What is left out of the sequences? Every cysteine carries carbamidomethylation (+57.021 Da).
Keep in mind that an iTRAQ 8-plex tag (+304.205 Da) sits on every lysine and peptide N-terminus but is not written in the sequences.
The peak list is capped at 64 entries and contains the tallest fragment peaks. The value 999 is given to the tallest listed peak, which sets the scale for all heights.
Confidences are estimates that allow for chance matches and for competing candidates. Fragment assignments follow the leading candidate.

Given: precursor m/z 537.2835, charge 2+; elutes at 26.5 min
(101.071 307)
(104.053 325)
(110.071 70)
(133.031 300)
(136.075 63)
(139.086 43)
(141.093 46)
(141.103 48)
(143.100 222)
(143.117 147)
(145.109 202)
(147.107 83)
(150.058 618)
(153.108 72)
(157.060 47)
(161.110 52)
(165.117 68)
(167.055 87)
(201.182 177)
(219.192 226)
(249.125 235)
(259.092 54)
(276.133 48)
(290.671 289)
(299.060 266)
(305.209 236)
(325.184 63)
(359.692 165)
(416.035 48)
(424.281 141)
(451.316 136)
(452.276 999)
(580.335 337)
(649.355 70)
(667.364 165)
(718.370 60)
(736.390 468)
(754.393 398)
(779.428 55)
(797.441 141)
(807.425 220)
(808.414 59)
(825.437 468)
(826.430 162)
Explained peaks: y(1) +M at 150.06, y(2) +V at 249.13, b(1) +F at 452.28, b(2) +Q at 580.34, b(3) +S at 667.36, b(4) +S at 754.39, b(5) +A at 825.44, b(3)-H2O at 649.36, b(4)-H2O at 736.39, b(5)-H2O at 807.43, b(5)-NH3 at 808.41, a(1) at 424.28, a(5) at 797.44, immonium Q at 101.07, immonium M at 104.05, intact tag at 305.21
First choice: FQSSAVM 99%
Modified residues: only the fixed ones
Elemental formula: C40[13C]7H76N11[15N]O14S
Mass error: -0.5 ppm
Matched intensity: 61%
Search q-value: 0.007
Measured neutral mass: 1072.552 Da
Stretches of unproven order: none

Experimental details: Proteolysis: trypsin. Note that the instrument was Q Exactive.